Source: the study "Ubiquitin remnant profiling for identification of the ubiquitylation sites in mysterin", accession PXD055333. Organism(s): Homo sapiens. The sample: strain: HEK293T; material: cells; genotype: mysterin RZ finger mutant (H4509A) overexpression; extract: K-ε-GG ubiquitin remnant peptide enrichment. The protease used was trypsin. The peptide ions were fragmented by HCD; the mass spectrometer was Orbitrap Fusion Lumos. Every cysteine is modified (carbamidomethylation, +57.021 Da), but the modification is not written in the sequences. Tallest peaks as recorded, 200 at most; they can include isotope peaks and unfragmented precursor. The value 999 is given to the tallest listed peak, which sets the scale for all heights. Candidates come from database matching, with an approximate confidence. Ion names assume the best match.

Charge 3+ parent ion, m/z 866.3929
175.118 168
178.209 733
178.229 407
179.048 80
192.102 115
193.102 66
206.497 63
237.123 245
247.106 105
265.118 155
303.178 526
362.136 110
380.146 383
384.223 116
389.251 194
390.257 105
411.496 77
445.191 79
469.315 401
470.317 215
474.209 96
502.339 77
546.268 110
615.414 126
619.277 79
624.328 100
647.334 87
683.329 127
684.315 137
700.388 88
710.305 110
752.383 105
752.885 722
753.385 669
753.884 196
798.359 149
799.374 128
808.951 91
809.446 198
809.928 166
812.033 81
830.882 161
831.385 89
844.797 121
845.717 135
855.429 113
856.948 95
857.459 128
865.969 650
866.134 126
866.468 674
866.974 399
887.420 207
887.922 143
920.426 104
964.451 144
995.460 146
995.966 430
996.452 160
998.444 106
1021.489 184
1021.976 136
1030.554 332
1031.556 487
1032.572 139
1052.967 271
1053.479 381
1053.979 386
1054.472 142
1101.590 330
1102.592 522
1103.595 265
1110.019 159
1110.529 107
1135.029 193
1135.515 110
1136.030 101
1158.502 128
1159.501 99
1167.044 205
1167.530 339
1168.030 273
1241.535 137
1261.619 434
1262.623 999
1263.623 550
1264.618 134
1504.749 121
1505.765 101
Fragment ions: y1 at 175.118, y2 at 303.178, y4 at 546.268, y5 at 683.329, y6 at 798.359, y9 at 1158.502, y12^2 at 830.882, y13^2 at 887.420, y15^2 at 995.460, y16^2 at 1052.967, y18^2 at 1167.044, y19^3 at 812.033, b2 at 265.118, b3 at 380.146, y10-CH4SO at 1241.535, y13-CH4SO^2 at 855.429, y18-CH4SO^2 at 1135.029, b2-H2O at 247.106, b3-H2O at 362.136, a2 at 237.123, internal TDLD at 445.191, internal LK[+114.0429]I at 469.315, internal LK[+114.0429]I+i at 470.317, y12^2+i at 831.385, y13^2+i at 887.922, y9+i at 1159.501
Candidates:
- YTDLDSELK[+114.0429]IM[+15.9949]CTVDHQDQR 99%
Modified residues: a diglycine remnant of ubiquitin on K9 and oxidation on M11
Formula: C106H169N31O41S2
Precursor error: +1.3 ppm
Explained intensity: 24%
Species: Homo sapiens
Neutral mass: 2596.157 Da
Order not shown by the fragments: S6-E7, K9-M11, C12-V14, Q17-D18